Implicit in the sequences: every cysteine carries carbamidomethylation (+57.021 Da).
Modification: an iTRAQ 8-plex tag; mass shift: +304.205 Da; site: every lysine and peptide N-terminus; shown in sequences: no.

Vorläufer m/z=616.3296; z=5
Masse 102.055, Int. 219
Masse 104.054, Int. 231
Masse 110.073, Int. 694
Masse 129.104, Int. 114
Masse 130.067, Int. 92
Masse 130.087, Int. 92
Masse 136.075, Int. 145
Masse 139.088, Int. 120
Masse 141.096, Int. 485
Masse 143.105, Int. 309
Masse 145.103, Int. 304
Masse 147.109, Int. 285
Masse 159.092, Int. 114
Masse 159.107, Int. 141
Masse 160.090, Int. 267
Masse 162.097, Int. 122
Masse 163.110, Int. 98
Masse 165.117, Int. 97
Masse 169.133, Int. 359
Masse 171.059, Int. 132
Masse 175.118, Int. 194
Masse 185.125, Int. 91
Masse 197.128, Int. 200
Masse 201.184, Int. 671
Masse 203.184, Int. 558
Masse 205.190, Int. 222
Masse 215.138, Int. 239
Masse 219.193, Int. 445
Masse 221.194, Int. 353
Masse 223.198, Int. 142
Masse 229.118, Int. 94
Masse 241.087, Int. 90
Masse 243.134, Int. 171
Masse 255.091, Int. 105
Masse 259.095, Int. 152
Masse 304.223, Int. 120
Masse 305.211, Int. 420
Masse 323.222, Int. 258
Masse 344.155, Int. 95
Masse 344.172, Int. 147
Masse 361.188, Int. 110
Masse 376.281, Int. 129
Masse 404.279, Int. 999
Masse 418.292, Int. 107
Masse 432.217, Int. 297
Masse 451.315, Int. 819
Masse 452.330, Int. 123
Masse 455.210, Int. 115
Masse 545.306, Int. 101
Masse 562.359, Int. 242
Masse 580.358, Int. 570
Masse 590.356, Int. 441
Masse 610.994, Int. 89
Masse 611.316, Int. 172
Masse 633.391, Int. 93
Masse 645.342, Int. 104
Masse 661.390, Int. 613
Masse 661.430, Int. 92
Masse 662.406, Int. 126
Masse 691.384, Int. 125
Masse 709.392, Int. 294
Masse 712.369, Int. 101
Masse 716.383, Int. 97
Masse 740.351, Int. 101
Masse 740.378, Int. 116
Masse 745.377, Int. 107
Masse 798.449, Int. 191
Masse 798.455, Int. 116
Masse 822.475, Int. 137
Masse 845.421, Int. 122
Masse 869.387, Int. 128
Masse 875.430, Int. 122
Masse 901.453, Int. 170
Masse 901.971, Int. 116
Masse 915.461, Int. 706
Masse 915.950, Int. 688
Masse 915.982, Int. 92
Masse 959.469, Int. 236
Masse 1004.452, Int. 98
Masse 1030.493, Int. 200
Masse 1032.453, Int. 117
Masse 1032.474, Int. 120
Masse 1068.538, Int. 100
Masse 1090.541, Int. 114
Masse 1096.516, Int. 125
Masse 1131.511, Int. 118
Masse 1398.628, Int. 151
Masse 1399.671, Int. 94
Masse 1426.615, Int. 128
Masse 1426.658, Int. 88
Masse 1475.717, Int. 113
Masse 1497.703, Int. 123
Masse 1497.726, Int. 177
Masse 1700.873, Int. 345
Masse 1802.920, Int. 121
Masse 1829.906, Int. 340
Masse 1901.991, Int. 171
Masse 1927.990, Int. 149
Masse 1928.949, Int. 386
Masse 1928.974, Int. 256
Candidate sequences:
* VWAHYEERPVEEVMPVLEEK (prob. 99%)
PTMs: only the fixed ones
Molecular formula: C126[13C]14H217N33[15N]2O40S
Theoretical neutral mass: 3076.6153 Da
Precursor error: -1.2 ppm
From protein: Staphylococcal nuclease domain-containing protein 1 (Snd1, Q78PY7)
Position in protein: 657-676
Taxon: Mus musculus
Assigned peaks: b1+ (404.279), y1+ (451.315), b12++ (915.461), Imm-H (110.073), b3+ (661.390), y2+ (580.358), b2+ (590.356), cleaved tag (305.211), b11+ (1700.873), b12+ (1829.906), y3+ (709.392), b13+ (1928.974), a2+ (562.359), Imm-M (104.054), Imm-E (102.055), b14++ (1030.493), Imm-Y (136.075), y4+ (822.475), a1+ (376.281), y3-H2O+ (691.384), b4+ (798.455), internal-PVEE (455.210), b6+ (1090.541), Imm-W (159.092), y10-NH3++ (745.377), a3+ (633.391)

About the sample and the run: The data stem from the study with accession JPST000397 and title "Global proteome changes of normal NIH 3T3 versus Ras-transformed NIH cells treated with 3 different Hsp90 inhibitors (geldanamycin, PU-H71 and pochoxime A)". Organism(s): Mus musculus. Experimental condition: material: cultured fibroblast cells; time: 24 h treatment; medium: DMEM with 10% fetal bovine serum; mixed in run: normal NIH-3T3 and Ras-transformed NIH-3T3 cells treated with vehicle (DMSO), geldanamycin, PU-H71 or pochoxime A. Digestion was done with trypsin. Measurements were performed with TripleTOF 5600 as the instrument.